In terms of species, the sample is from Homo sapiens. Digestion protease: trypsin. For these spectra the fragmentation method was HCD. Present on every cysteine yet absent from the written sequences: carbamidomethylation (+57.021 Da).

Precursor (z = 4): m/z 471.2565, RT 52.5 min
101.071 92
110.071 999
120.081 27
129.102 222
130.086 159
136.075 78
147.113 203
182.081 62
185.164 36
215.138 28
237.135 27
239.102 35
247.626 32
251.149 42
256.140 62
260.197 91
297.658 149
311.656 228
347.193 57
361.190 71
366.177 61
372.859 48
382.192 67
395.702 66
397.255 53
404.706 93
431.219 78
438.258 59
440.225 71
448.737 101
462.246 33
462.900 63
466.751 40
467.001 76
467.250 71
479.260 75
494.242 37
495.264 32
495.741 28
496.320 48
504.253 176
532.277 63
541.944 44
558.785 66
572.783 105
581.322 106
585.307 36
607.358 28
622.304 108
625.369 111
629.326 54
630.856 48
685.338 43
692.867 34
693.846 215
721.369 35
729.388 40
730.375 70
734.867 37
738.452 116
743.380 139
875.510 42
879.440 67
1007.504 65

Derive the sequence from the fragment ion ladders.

With m/z 471.2565 and charge 4+, the precursor has a neutral mass of 1880.997 Da.

Starting from water plus a proton (19.018), the y series reads from the C-terminus:
y1 147.113: +128.095 = K
y2 260.197: +113.084 = L/I
y3 397.255: +137.058 = H
y4 496.320: +99.065 = V
y5 625.369: +129.049 = E
y6 738.452: +113.083 = L/I
y7 875.510: +137.058 = H
Delta mass, final y ion to intact peptide (MH+): 1006.49 = residues not identified by this step

b ladder (N-terminus first), start = proton (1.007):
b ion 494.242: +493.235 = residues not identified by this step
b ion 622.304: +128.062 = Q
b ion 721.369: +99.065 = V
b ion 879.440: +158.071 = a gap consistent with A + S, or G + T
b ion 1007.504: +128.064 = Q

Result: {493.235}QV{158.071}QHLEVHLK, incomplete where a mass is shown. Each L may be isoleucine.

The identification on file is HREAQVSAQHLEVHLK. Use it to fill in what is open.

493.235 Da is HREA, whose residues add up to 493.240.
158.071 Da is SA, whose residues add up to 158.069.
The whole peptide comes to 1880.997 Da, against 1880.997 measured.

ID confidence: 99%
Assignments:
* 110.071 = immonium H
* 311.656 = b5^2+
* 129.102 = y1-H2O
* 693.846 = b12^2+
* 147.113 = y1
* 504.253 = b9^2+
* 130.086 = y1-NH3
* 743.380 = b13^2+
* 738.452 = y6
* 625.369 = y5
* 622.304 = b5
* 581.322 = y10^2+
* 572.783 = b10^2+
* 404.706 = b7^2+
* 101.071 = immonium Q
* 260.197 = y2
* 431.219 = b8-H2O^2+
* 467.001 = parent-NH3^4+
* 479.260 = internal-HLEV
* 467.250 = parent-NH3^4+ 13C
* 440.225 = b8^2+
* 361.190 = b6^2+
* 382.192 = b10^3+
* 879.440 = b8
* 395.702 = b7-H2O^2+
* 1007.504 = b9
* 462.900 = b12^3+
* 366.177 = internal-EVH
* 438.258 = y7^2+
* 629.326 = b11^2+
* 397.255 = y3
* 496.320 = y4
* 630.856 = y11^2+
* 685.338 = b12-NH3^2+
* 251.149 = internal-HL
* 875.510 = y7
* 466.751 = parent-H2O^4+
* 494.242 = b4
* 734.867 = b13-NH3^2+
* 721.369 = b6
* 247.626 = b4^2+
* 495.741 = b9-NH3^2+
* 607.358 = y5-H2O
* 237.135 = internal-VH